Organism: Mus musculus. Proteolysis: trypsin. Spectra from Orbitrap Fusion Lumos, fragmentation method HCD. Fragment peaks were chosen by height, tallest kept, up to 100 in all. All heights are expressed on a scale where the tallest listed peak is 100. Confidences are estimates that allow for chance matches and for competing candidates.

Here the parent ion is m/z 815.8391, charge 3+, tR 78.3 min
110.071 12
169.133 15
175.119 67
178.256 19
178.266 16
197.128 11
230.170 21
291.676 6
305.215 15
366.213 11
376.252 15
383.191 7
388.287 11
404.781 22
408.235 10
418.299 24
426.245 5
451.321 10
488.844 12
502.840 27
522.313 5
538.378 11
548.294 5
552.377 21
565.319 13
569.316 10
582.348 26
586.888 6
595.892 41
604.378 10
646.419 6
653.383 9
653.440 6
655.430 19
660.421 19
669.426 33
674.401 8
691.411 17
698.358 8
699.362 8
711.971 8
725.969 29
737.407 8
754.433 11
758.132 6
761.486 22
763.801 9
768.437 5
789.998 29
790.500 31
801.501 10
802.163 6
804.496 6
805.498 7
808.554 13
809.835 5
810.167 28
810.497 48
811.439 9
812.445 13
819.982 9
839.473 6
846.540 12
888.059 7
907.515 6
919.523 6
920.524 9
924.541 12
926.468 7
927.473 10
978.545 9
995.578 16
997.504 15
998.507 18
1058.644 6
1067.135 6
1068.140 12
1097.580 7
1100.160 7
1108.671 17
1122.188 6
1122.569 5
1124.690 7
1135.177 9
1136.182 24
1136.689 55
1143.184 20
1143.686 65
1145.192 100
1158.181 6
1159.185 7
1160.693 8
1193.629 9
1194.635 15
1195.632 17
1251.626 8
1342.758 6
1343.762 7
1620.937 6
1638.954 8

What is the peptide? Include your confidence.
[TMTpro]-AK[TMTpro]PVVSFIAGITAPPGRR (0.99)

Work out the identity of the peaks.
175.119 y1, 291.676 y5²⁺, 305.215 cleaved tag, 376.252 b1, 404.781 b2²⁺, 408.235 internal PPGR, 502.840 b4²⁺, 552.377 b5²⁺, 565.319 y5-NH3, 582.348 y5, 586.888 b6-H2O²⁺, 595.892 b6²⁺, 653.383 y6, 660.421 b7-H2O²⁺, 669.426 b7²⁺, 725.969 b8²⁺, 737.407 y7-NH3, 754.433 y7, 761.486 b9²⁺, 789.998 b10²⁺, 790.500 b10²⁺ M+1, 808.554 b2, 809.835 precursor-H2O³⁺, 810.167 precursor-NH3³⁺, 810.497 precursor-NH3³⁺ M+1, 846.540 b11²⁺, 888.059 b12-H2O²⁺, 907.515 y9-NH3, 924.541 y9, 978.545 y10-NH3, 995.578 y10, 1342.758 y13, 1343.762 y13 M+1, 1620.937 y16-NH3
Probably co-isolated: [TMTpro]-LWSLDSDEPVADIEGHTVR (3+, m/z 815.09): 569.316 y5, 604.378 b2, 691.411 b3, 698.358 y6, 804.496 b4, 811.439 y7, 919.523 b5, 926.468 y8, 997.504 y9, 1193.629 y11